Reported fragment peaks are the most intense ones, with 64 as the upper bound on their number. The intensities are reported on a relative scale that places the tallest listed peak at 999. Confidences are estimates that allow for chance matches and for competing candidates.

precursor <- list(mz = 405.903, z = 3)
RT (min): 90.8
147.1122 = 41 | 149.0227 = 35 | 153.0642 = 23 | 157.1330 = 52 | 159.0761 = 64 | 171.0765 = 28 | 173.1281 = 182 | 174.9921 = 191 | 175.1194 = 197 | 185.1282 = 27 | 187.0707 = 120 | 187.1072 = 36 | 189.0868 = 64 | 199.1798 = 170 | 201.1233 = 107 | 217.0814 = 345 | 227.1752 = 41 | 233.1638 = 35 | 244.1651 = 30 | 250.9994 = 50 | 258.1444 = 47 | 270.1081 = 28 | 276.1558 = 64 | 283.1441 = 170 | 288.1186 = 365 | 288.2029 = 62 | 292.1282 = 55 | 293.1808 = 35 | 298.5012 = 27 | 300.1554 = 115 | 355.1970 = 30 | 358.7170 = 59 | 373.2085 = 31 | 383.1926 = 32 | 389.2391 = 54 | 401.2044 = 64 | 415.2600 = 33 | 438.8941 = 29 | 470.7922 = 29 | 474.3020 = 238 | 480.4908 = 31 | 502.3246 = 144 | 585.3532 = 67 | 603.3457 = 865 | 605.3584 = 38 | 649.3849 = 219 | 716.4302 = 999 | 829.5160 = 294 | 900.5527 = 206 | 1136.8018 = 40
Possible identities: {"VTDALIEK[Carboxymethyl]LR": "75%", "none of these": "25%"}
Measured neutral mass: 1214.687 Da
What each peak is: 716.4302 -> y5 | 603.3457 -> y4 | 288.1186 -> int(TDA) | 217.0814 -> int(TD) | 829.5160 -> y6 | 474.3020 -> y3 | 900.5527 -> y7 | 175.1194 -> y1 | 173.1281 -> a2 | 199.1798 -> int(LI-CO) | 187.0707 -> int(DA) | 300.1554 -> int(DAL) | 201.1233 -> b2 | 189.0868 -> int(TD-CO) | 159.0761 -> int(DA-CO) | 401.2044 -> int(TDAL) | 288.2029 -> y2 | 358.7170 -> y5++ | 157.1330 -> int(AL-CO) | 227.1752 -> int(LI) | 415.2600 -> y6++ | 270.1081 -> int(TDA-H2O) | 185.1282 -> int(AL)

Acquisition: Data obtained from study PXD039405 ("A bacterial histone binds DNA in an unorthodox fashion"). Protein digestion was performed with trypsin. Peptide fragmentation: HCD.